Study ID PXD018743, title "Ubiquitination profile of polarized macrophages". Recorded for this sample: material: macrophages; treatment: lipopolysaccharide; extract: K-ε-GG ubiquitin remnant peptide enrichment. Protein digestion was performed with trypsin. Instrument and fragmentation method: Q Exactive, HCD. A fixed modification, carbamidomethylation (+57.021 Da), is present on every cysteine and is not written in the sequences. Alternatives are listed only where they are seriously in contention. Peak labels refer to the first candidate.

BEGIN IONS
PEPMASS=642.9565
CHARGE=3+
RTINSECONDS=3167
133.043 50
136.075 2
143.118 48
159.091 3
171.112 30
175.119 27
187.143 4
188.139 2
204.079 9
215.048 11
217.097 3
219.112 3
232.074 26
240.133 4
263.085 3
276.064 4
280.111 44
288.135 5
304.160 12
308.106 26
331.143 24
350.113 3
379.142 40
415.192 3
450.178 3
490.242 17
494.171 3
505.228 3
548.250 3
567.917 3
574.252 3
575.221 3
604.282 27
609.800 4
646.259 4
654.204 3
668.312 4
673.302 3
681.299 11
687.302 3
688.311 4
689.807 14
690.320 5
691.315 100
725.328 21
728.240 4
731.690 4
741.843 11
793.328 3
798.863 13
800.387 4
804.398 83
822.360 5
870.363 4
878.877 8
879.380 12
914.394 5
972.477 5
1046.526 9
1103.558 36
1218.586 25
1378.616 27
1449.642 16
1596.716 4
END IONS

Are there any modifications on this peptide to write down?
Modified: yes (a diglycine remnant of ubiquitin on K9).

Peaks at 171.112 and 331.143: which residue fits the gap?
The spacing comes out at 160.031. That corresponds to cysteine (C) with carbamidomethylation, residue mass 160.031.

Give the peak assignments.
175.12,y1
304.16,y2
490.24,y3
604.28,y4
691.32,y5
804.40,y6
1046.53,y7
1103.56,y8
1218.59,y9
609.80,y9++
1378.62,y10
689.81,y10++
1449.64,y11
725.33,y11++
1596.72,y12
798.86,y12++
878.88,y13++
914.39,y14++
171.11,b2
331.14,b3
673.30,y5-H2O
681.30,y10-NH3++
870.36,y13-NH3++
143.12,a2
204.08,internal-AC-CO
219.11,internal-FA
232.07,internal-AC
276.06,internal-CD
280.11,internal-CF-CO
308.11,internal-CF
379.14,internal-ACF
415.19,internal-DGK[+114.0429]
450.18,internal-ACFA
494.17,internal-FACD
575.22,internal-CDGK[+114.0429]
133.04,immonium C(cam)
159.09,immonium W
879.38,y13++ isotope

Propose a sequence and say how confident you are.
VACFACDGK[+114.0429]LSNWER
Reliability: almost certain, 99%
Other contenders: none in contention

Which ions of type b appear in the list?
b2 and b3.

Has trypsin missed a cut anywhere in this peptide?
Count: 0.

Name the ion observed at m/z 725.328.
The ion at m/z 725.328 is y11++, corresponding to the last 11 residues (ACDGKLSNWER), charge 2+.